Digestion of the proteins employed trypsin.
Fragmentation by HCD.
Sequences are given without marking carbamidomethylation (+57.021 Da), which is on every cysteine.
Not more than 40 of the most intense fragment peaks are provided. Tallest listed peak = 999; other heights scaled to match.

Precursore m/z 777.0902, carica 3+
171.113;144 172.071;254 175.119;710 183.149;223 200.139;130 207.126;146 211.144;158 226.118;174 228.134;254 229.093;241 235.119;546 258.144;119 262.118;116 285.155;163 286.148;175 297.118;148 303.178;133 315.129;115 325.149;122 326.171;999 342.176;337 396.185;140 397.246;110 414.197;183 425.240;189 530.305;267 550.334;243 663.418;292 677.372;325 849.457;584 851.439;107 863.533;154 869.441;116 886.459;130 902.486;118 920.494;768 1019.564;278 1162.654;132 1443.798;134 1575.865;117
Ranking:
1. GTSSVINNLPLDVVAATFNLQR (highly likely)
Formula: C102H169N29O33; Calculated mass: 2328.2438 Da; Matched intensity: 70%; Bonds covered: 8 of 21; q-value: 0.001; Neutral mass: 2328.249 Da; Cleavage: one end was not made by the enzyme
Annotation:
| m/z | ion |
|---|---|
| 175.119 | y1 |
| 303.178 | y2 |
| 530.305 | y4 |
| 677.372 | y5 |
| 849.457 | y7 |
| 920.494 | y8 |
| 1019.564 | y9 |
| 1443.798 | y13 |
| 886.459 | b9 |
| 286.148 | y2-NH3 |
| 902.486 | y8-H2O |
| 315.129 | b4-H2O |
| 414.197 | b5-H2O |
| 869.441 | b9-NH3 |
| 171.113 | internal VA |
| 183.149 | internal LP-CO |
| 200.139 | internal IN-CO |
| 211.144 | internal LP |
| 228.134 | internal IN |
| 229.093 | internal NN |
| 262.118 | internal FN |
| 326.171 | internal PLD |
| 342.176 | internal INN |
| 425.240 | internal PLDV |